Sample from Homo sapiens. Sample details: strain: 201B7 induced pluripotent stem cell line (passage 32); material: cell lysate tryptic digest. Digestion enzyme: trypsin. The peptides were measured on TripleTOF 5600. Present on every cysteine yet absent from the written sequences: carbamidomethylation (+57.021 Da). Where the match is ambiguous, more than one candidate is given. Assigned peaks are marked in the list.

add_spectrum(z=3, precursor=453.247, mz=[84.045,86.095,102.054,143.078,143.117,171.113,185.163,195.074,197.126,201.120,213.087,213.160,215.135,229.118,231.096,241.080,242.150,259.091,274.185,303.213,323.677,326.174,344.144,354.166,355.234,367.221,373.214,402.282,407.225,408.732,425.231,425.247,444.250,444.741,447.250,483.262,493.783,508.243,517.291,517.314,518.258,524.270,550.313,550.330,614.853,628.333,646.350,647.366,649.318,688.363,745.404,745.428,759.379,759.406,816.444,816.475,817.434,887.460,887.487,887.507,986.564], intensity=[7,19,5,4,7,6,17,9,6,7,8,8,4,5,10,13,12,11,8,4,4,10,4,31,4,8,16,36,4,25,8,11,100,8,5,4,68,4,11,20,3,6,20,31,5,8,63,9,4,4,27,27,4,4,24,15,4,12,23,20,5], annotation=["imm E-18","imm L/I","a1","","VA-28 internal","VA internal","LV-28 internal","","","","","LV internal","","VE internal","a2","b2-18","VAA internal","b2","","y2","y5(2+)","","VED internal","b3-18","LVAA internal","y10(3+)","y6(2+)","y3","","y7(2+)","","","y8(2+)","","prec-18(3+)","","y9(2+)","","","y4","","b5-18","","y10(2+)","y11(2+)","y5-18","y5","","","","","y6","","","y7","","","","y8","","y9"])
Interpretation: EELVAAVEDVRK
How sure: secure
Mods: none | Chemical formula: C58H100N16O21 | Calculated mass: 1356.7249 Da | Matched intensity: 73% | Bonds covered: 10 of 11